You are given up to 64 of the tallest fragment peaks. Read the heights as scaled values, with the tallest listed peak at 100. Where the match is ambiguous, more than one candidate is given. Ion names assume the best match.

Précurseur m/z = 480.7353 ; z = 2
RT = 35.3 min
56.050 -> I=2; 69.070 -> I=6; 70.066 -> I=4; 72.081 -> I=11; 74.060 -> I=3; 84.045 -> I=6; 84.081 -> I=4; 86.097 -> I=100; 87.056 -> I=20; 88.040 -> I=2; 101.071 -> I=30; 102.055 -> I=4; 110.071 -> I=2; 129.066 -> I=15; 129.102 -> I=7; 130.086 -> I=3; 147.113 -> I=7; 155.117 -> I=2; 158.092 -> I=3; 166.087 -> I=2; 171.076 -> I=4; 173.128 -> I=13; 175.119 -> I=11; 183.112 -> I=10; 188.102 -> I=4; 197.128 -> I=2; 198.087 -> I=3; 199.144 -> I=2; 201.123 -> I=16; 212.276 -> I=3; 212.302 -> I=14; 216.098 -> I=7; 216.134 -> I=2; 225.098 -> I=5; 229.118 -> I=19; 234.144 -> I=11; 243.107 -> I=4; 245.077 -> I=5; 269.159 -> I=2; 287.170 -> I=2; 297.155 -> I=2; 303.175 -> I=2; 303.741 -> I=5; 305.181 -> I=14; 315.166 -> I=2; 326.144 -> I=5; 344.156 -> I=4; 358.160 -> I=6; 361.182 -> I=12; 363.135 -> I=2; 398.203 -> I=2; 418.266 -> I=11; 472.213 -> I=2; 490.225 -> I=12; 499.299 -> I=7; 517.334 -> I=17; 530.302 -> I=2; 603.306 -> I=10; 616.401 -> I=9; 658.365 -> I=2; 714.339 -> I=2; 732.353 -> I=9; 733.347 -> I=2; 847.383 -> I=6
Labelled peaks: y1 (175.119), y3 (361.182), y4 (490.225), y5 (603.306), y6 (732.353), y7 (847.383), b2 (229.118), b3 (358.160), y1-17 (158.092), y3-17 (344.156), y4-18 (472.213), y6-18 (714.339), a2 (201.123), internal DE (245.077), immonium E-18 (84.045), immonium L/I (86.097), immonium D (88.040), immonium E (102.055)
Candidate peptides:
  IDELEGER	99%
Modified residues: none | Elemental formula: C39H65N11O17 | Precursor mass error: +0.1 ppm | Intensity explained: 44% | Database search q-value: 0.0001 | Protein match: Interacts with FtsZ and MinD (DivIVA) (FTRO_0012580, A0A3F3GWU6) | Position in protein: 58-65 | Species: Fructobacillus tropaeoli | Order taken from the database: G6-E7
Probable second peptide in the scan: GANTVVIASK, 2+, precursor 480.28. Ions: b2 (129.066), y1 (147.113), y2 (234.144), b3 (243.107), y3 (305.181), y4 (418.266), y5 (517.334), y6 (616.401)

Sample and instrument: Species sampled: Fructobacillus tropaeoli. Sample conditions: strain: CRL 2034; material: cell-free extract; medium: MRSf; time: 24 h growth; extract: size-exclusion chromatography selenium peak fraction, trypsin digest. The digest was prepared with trypsin. Recorded with HCD fragmentation (instrument: Q Exactive HF).